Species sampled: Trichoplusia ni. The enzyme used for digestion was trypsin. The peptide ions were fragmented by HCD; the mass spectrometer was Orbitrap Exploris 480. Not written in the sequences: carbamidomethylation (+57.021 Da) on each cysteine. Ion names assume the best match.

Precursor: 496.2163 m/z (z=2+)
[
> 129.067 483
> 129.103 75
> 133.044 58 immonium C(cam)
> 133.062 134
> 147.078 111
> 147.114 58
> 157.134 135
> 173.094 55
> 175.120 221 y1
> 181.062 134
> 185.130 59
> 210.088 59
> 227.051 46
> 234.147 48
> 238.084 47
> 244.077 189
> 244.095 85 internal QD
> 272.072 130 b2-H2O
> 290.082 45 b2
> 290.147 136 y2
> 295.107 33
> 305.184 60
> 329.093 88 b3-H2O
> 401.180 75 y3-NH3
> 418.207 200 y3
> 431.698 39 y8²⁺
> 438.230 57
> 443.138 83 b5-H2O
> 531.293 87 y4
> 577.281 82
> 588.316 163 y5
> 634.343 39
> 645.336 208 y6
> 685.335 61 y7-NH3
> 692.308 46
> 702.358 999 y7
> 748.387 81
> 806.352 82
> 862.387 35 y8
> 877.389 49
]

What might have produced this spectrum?
ECGGGLQDR
Match probability: 99%

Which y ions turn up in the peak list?
y1, y2, y3, y4, y5, y6, y7 and y8.

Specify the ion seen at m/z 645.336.
The peak at m/z 645.336 is assigned to y6, which represents the last 6 residues (GGLQDR), charge 1+.

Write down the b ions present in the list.
b2.